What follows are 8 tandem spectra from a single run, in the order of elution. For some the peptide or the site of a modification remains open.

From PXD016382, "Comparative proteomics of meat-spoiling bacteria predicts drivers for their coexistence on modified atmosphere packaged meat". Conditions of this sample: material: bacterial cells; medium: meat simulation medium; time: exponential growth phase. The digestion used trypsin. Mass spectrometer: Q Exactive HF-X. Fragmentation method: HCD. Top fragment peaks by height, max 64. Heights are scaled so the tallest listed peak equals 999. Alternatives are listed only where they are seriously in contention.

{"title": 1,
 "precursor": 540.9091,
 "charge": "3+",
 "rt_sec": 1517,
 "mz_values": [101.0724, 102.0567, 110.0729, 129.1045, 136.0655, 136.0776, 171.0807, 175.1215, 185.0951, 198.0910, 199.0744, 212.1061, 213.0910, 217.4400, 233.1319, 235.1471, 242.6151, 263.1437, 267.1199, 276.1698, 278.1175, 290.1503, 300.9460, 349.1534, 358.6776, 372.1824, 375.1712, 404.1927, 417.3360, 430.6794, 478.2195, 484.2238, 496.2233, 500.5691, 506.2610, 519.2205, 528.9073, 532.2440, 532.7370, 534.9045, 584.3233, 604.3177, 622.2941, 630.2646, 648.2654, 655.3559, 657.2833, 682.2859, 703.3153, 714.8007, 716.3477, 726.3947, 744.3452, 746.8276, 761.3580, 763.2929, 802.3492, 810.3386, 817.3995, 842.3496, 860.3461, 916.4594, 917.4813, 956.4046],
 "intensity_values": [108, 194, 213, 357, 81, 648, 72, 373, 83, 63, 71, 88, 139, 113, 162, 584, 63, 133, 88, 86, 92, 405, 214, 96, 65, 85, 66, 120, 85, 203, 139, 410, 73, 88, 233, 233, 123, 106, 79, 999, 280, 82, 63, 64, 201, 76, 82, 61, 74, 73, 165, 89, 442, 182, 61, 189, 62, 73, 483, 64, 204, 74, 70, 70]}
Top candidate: QSERPYPDEN[+0.9840]NDR
Estimated confidence: favoured, 80%
Could also be: QSERPYPDENN[+0.9840]DR (outside chance, 20%)
Species: Carnobacterium maltaromaticum
Peak labels under the best match: y1 +R 175.1215, y2 +D 290.1503, y3 +N 404.1927, y4 +N[+0.9840] 519.2205, y5 +E 648.2654, y6 +D 763.2929, y7 +P 860.3461, y7(2+) 430.6794, y11(2+) 703.3153, y12(2+) +S 746.8276, b6 761.3580, b2-H2O 198.0910, b2-NH3 199.0744, b4-NH3 484.2238, b4-NH3(2+) 242.6151, b6-NH3 744.3452, b6-H2O(2+) 372.1824, b8-H2O(2+) 478.2195, b11-H2O(2+) 657.2833, b12-H2O(2+) 714.8007, a1 101.0724, parent-H2O(3+) 534.9045, internal-PD-CO 185.0951, internal-PD 213.0910, E immonium 102.0567, Y immonium 136.0776

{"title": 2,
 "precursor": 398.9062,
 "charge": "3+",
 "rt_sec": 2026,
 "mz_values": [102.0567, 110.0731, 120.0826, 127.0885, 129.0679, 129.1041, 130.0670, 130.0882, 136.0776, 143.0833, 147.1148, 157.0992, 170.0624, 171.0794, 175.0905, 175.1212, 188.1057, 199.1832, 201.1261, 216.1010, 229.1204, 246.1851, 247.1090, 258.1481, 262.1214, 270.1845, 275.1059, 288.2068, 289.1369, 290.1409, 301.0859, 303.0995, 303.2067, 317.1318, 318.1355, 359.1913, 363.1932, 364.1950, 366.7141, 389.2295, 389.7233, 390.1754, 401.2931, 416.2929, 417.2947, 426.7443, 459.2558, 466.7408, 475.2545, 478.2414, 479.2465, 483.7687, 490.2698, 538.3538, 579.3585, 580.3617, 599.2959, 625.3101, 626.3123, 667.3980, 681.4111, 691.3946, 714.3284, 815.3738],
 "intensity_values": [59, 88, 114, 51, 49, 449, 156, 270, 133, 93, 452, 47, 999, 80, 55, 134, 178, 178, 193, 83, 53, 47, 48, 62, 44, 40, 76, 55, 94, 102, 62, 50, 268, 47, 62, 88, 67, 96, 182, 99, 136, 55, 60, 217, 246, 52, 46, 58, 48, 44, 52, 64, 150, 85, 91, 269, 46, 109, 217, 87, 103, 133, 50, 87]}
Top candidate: IINGQEHLIR picked at isotope +2
Estimated confidence: probable, 90%
Mods: none | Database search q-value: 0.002 | Species: Carnobacterium maltaromaticum
Peak labels: y1 +R 175.1212, y2 +I 288.2068, y3 +L 401.2931, y4 +H 538.3538, y5 +E 667.3980, y7(2+) +GQ 426.7443, y8(2+) +N 483.7687, y6-H2O(2+) 389.2295, y6-NH3(2+) 389.7233, y8-NH3(2+) 475.2545, a2 199.1832, E immonium 102.0567, H immonium 110.0731

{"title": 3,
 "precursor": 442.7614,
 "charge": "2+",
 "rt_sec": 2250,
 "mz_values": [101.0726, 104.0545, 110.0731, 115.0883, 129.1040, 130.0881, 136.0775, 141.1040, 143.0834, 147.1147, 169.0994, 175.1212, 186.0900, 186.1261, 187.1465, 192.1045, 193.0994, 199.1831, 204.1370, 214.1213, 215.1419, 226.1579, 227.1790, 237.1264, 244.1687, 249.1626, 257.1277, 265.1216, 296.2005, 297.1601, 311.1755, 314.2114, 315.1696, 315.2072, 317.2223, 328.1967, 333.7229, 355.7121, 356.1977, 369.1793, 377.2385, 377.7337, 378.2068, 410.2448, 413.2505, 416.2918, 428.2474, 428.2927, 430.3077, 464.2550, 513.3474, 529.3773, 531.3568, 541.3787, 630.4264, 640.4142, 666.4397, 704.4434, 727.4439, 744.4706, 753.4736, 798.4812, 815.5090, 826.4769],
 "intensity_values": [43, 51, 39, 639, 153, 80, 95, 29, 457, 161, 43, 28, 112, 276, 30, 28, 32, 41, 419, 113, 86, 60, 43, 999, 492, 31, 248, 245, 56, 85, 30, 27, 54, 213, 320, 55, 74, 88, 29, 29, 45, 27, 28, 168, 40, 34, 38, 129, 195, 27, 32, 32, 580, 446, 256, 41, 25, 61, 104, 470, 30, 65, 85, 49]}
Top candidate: MSHLLGVK
Estimated confidence: favoured, 65%
Could also be: MSHLLVGK (outside chance, 10%)
Peak labels under the best match: y1 +K 147.1147, y4 +LGV 416.2918, y5 +L 529.3773, y6 +H 666.4397, y6(2+) 333.7229, y7 +S 753.4736, y7(2+) 377.2385, y1-H2O 129.1040, y1-NH3 130.0881, M immonium 104.0545, H immonium 110.0731

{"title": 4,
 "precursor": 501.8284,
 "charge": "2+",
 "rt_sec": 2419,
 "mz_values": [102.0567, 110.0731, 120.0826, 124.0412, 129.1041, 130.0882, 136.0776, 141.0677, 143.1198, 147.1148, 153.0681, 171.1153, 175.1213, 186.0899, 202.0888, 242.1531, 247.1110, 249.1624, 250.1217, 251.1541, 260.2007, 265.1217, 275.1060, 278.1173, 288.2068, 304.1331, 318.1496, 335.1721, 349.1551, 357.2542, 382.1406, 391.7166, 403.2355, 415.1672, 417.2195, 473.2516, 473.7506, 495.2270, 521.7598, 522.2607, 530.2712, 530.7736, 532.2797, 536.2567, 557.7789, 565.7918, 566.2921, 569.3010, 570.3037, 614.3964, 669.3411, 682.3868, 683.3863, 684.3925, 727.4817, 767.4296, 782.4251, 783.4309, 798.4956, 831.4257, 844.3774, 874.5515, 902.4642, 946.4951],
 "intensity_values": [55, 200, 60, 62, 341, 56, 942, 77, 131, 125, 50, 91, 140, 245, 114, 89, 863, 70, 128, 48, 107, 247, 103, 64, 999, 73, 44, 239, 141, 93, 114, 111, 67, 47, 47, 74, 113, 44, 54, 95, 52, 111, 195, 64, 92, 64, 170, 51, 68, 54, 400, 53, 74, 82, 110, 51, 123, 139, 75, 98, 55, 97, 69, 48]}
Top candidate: KFLVGTPIK
Estimated confidence: probable, 90%
Mods: none | Error: +14.8 ppm | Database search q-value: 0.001
Peak labels: y1 +K 147.1148, y2 +I 260.2007, y3 +P 357.2542, y6 +VGT 614.3964, y7 +L 727.4817, y8 +F 874.5515, y1-H2O 129.1041, y1-NH3 130.0882, y5-H2O(2+) 249.1624, F immonium 120.0826

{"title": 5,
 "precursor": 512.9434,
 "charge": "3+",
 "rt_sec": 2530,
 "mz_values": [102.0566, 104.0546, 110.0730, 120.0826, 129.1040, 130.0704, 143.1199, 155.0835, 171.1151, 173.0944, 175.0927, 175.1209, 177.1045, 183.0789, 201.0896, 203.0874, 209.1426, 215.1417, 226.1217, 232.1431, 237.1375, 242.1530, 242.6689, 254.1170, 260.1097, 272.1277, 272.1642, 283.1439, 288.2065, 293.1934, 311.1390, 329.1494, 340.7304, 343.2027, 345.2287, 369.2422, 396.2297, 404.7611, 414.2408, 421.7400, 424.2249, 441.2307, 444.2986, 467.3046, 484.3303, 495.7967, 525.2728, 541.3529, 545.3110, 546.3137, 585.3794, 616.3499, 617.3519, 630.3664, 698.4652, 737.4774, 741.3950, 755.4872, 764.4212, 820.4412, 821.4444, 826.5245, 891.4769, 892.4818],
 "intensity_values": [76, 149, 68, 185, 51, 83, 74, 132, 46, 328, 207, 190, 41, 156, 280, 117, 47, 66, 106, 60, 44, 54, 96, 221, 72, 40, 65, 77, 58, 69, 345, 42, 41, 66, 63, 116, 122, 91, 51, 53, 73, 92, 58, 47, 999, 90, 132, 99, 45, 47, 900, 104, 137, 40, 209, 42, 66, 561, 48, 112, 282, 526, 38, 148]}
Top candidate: HVGFIGGQE[-18.0106]GEVIGR
Estimated confidence: outside chance, 35%
Peak labels: y1 +R 175.1209, y2 +G 232.1431, y3 +I 345.2287, y4 +V 444.2986, y6 +GE 630.3664, y7 +E[-18.0106] 741.3950, b2 +HV 237.1375, b4 +GF 441.2307, a2 209.1426, E immonium 102.0566, H immonium 110.0730, F immonium 120.0826

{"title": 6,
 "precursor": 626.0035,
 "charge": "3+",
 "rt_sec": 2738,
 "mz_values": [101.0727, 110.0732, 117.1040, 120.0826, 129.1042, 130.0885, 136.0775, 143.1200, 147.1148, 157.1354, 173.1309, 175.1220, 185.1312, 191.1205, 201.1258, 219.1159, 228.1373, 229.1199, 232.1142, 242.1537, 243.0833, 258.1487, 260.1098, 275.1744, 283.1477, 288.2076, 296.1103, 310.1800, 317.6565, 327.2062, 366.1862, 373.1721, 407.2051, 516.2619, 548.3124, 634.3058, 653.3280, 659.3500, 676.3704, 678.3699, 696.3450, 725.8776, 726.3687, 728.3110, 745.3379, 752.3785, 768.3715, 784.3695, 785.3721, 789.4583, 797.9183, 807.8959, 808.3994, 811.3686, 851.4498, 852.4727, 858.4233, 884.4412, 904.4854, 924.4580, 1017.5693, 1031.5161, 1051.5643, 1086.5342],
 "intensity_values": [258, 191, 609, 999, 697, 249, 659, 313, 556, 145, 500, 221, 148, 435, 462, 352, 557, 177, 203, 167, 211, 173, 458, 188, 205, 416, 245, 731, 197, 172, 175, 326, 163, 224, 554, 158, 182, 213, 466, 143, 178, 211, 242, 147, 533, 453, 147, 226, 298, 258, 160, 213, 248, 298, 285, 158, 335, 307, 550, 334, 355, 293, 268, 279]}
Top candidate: KDMQNQLLDLQSSVQK picked at isotope +1
Estimated confidence: secure, 99%
Mods: none | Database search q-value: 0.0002 | Species: Carnobacterium maltaromaticum
Peak labels: y1 +K 147.1148, y2 +Q 275.1744, y5 +SSV 548.3124, y6 +Q 676.3704, y7 +L 789.4583, y8 +D 904.4854, y9 +L 1017.5693, b6 745.3379, b6(2+) 373.1721, b7 +L 858.4233, b9 +LD 1086.5342, y1-H2O 129.1042, y1-NH3 130.0885, y2-NH3 258.1487, y6-NH3 659.3500, y12-NH3(2+) 678.3699, b6-NH3 728.3110, Q immonium 101.0727

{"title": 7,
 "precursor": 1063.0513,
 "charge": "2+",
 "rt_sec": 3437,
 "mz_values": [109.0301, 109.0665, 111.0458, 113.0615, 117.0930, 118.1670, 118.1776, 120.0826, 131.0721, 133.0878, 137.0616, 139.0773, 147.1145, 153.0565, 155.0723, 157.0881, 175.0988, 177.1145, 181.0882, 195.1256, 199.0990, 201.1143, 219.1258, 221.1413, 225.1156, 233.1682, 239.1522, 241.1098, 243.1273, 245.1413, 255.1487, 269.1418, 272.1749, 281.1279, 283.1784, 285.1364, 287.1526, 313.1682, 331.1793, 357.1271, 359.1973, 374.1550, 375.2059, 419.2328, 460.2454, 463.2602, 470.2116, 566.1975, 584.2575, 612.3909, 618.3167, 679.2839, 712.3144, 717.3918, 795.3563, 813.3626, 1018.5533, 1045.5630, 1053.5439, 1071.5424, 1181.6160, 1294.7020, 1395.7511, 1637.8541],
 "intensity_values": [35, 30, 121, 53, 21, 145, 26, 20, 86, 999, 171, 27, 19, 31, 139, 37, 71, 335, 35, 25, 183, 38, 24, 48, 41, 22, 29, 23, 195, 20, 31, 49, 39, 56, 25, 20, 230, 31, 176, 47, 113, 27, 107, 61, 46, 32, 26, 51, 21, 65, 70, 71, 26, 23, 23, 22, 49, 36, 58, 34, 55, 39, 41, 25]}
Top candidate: QGGMLNQTLYSTLVSATPDK picked at isotope +1
Estimated confidence: probable, 90%
Mods: none | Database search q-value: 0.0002 | Species: Carnobacterium maltaromaticum
Peak labels: y1 +K 147.1145, y3 +PD 359.1973, y4 +T 460.2454, y6 +SA 618.3167, y7 +V 717.3918, y10 +STL 1018.5533, y11 +Y 1181.6160, y12 +L 1294.7020, y13 +T 1395.7511, y15 +NQ 1637.8541, b4 374.1550, b4-NH3 357.1271, b5-NH3 470.2116, b6-NH3 584.2575, b7-NH3 712.3144, b8-NH3 813.3626, parent-H2O(2+) 1053.5439

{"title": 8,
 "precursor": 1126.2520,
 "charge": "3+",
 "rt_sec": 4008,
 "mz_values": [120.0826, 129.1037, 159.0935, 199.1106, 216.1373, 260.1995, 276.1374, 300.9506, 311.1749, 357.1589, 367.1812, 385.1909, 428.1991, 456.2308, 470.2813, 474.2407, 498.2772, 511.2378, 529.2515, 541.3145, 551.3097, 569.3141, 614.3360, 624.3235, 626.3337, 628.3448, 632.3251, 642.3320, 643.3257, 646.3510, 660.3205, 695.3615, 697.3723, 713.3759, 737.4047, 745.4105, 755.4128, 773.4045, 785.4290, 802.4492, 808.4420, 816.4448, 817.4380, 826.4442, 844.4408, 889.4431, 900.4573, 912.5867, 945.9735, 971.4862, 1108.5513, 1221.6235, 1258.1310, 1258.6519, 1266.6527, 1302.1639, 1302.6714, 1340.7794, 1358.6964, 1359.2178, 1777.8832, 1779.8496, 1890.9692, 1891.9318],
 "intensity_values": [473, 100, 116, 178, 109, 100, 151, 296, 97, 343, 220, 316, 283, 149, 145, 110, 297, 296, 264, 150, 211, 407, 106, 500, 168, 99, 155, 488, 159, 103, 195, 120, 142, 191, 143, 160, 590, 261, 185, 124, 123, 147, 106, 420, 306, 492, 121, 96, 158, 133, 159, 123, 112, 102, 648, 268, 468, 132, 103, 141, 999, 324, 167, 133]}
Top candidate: GAFPTWLAPMQATIIPVNMDLHADYAYQLK picked at isotope +1
Estimated confidence: probable, 90%
Mods: none | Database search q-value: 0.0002 | Species: Carnobacterium maltaromaticum
Peak labels: y2 +LK 260.1995, y6 785.4290, y7 +D 900.4573, y8 +A 971.4862, y9 +H 1108.5513, y10 +L 1221.6235, y15 1777.8832, y15(2+) 889.4431, y16 +I 1890.9692, y16(2+) 945.9735, y22(2+) 1266.6527, y23(2+) +A 1302.1639, y24(2+) +L 1358.6964, b3 +GAF 276.1374, b5 +PT 474.2407, b6 +W 660.3205, b7 +L 773.4045, b8 +A 844.4408, y1-H2O 129.1037, y22-NH3(2+) 1258.1310, b5-H2O 456.2308, b8-H2O 826.4442, a6 632.3251, a7 745.4105, a8 816.4448, internal-PVN 311.1749, internal-PTW-H2O 367.1812, internal-PTW 385.1909, internal-APMQ 428.1991, internal-PTWL 498.2772, internal-PMQAT 529.2515, internal-PTWLA 569.3141, internal-PMQATI 642.3320, F immonium 120.0826, W immonium 159.0935, y23(2+)+i 1302.6714